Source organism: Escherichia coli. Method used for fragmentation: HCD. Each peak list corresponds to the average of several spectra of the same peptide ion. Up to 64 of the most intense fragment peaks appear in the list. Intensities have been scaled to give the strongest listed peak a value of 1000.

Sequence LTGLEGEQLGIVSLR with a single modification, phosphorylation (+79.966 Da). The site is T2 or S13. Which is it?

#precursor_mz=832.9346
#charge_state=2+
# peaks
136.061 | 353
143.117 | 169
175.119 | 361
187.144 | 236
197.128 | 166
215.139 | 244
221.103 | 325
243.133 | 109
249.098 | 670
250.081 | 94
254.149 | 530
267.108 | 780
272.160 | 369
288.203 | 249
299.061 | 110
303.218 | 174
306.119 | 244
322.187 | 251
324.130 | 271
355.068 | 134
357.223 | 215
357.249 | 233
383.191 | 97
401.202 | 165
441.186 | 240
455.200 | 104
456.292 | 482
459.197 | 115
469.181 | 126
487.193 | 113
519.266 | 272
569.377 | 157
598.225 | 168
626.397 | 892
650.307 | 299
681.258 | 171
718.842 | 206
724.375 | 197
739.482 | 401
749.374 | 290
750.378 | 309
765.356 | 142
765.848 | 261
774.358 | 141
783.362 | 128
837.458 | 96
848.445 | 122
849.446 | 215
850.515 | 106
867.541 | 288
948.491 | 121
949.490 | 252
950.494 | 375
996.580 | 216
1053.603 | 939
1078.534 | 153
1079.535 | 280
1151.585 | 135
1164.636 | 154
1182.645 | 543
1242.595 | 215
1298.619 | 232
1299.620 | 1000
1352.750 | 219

So it is S13: LTGLEGEQLGIVS[+79.9663]LR. There is a fit between b(2) at 215.139, b(3) at 272.160 and y(6) at 724.375 and S13, and none between b(2) at 215.139, b(3) at 272.160 and y(6) at 724.375 and T2.

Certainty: near certain
Peak annotations:
  175.119 y(1)
  288.203 y(2)
  455.200 y(3)
  724.375 y(6)
  837.458 y(7)
  1151.585 y(10)
  215.139 b(2)
  272.160 b(3)
  357.223 y(3)-H3PO4
  456.292 y(4)-H3PO4
  569.377 y(5)-H3PO4
  626.397 y(6)-H3PO4
  739.482 y(7)-H3PO4
  867.541 y(8)-H3PO4
  948.491 y(8)-NH3
  996.580 y(9)-H3PO4
  1053.603 y(10)-H3PO4
  1182.645 y(11)-H3PO4
  1352.750 y(13)-H3PO4
  197.128 b(2)-H2O
  254.149 b(3)-H2O
  187.144 a(2)
  243.133 int(LE)
  401.202 int(TGLE)